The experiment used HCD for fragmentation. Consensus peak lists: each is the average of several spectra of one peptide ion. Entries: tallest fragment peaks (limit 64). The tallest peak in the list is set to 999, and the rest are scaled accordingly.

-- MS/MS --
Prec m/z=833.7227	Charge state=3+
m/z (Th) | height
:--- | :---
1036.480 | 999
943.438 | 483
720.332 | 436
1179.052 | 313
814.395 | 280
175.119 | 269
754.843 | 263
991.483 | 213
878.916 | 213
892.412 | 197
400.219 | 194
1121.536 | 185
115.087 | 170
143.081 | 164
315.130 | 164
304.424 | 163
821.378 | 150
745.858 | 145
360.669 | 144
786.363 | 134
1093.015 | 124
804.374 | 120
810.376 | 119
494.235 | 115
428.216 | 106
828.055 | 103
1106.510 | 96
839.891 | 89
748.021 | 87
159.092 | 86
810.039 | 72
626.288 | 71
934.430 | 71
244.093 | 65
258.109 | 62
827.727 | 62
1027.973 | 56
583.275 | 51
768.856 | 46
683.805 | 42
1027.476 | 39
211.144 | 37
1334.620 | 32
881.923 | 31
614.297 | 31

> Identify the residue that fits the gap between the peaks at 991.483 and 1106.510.
Taking the difference yields 115.027, in agreement with aspartate (D), residue mass 115.027.

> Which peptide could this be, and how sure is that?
{"AADGLWEEHRVEDVATPEGFDR": "almost certain, 99%"}

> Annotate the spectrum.
ion	m/z
y17++	1036.480
y16++	943.438
y6	720.332
y20++	1179.052
y14++	814.395
y1	175.119
b13++	754.843
y9	991.483
y15++	878.916
y8	892.412
a5	400.219
y19++	1121.536
a2	115.087
b2	143.081
b4	315.130
y7	821.378
y13++	745.858
y6++	360.669
y20+++	786.363
y18++	1093.015
b14++	804.374
y21+++ isotope	810.376
y4	494.235
b5	428.216
prec-NH3+++	828.055
y10	1106.510
b15++	839.891
y19+++	748.021
imm W	159.092
y21+++	810.039
y16-H2O++	934.430
int ADG	244.093
b3	258.109
prec-H2O+++	827.727
y17-NH3++	1027.973
b10++	583.275
y17-H2O++	1027.476
y12	1334.620
b6	614.297